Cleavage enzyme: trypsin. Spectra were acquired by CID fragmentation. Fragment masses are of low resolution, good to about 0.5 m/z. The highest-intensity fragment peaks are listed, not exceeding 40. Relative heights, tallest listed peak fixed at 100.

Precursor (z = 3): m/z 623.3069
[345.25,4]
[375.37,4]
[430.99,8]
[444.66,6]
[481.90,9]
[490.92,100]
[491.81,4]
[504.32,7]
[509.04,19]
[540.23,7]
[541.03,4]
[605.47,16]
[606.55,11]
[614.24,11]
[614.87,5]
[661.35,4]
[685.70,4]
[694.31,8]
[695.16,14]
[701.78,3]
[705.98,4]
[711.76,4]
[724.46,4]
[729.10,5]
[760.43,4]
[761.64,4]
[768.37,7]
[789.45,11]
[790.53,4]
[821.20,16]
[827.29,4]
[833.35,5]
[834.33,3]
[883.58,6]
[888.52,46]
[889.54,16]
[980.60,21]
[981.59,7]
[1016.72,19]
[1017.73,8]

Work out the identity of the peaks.
375.37 (y3 +SLR), 504.32 (y4 +E), 605.47 (y5 +T), 768.37 (y6 +Y), 883.58 (y7 +D), 980.60 (y8 +P), 490.92 (y8++), 821.20 (y14++), 789.45 (b7), 888.52 (b8 +V), 481.90 (y8-H2O++), 790.53 (b7 13C), 889.54 (b8 13C), 981.59 (y8 13C)

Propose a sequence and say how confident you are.
VKPYDGEVPDYTESLR
ID confidence: very high

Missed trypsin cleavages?
Zero.

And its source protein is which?
Kinase-associated lipoprotein B (kapB, Q08429), residues 77 to 92.

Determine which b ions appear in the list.
b7 and b8.

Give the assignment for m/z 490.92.
Peak at m/z 490.92, assigned y8++: the last 8 residues (PDYTESLR), charge 2+.